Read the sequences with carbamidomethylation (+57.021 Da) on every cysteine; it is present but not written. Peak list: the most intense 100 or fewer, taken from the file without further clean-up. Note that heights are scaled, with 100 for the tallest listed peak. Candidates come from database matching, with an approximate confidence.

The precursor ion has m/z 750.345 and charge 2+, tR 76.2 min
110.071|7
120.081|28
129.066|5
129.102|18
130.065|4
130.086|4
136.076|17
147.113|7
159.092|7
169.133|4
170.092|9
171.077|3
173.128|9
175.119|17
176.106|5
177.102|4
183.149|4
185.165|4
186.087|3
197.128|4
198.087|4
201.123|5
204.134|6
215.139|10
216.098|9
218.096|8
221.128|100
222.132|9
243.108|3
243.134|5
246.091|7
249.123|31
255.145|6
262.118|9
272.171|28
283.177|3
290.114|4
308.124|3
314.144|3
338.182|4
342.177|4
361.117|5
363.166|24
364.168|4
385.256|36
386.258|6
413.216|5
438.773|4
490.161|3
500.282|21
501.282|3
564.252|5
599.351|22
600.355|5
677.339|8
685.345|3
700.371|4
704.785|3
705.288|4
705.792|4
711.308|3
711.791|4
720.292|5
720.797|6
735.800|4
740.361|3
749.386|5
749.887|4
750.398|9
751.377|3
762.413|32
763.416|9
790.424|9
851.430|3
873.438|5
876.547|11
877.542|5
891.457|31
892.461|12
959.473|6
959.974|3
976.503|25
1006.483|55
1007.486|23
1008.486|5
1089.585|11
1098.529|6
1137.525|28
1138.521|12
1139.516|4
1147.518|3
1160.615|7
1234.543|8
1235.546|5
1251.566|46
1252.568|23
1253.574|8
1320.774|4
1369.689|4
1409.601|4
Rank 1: TFNMDEYVDLPR (0.99)
PTMs: none; Elemental formula: C66H98N16O22S; Share of listed intensity explained: 66%; Cleavages seen: 10 of 11; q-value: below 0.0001; Precursor neutral mass: 1498.675 Da
Peaks accounted for:
175.119 y1
272.171 y2
385.256 y3
500.282 y4
599.351 y5
762.413 y6
891.457 y7
1006.483 y8
1137.525 y9
1251.566 y10
249.123 b2
363.166 b3
255.145 y2-NH3
873.438 y7-H2O
1234.543 y10-NH3
221.128 a2
218.096 internal-NM-CO
246.091 internal-NM
262.118 internal-FN
361.117 internal-NMD
490.161 internal-NMDE
120.081 immonium F
136.076 immonium Y
222.132 a2 M+1
364.168 b3 M+1
386.258 y3 M+1
501.282 y4 M+1
600.355 y5 M+1
763.416 y6 M+1
892.461 y7 M+1
1007.486 y8 M+1
1008.486 y8 M+2
1138.521 y9 M+1
1139.516 y9 M+2
1235.546 y10-NH3 M+1
1252.568 y10 M+1
1253.574 y10 M+2

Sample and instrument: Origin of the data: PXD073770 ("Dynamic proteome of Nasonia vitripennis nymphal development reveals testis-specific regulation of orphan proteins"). Biological source: Nasonia vitripennis. The protein sample was treated with trypsin for digestion. The mass spectrometer used for acquisition was Q Exactive HF.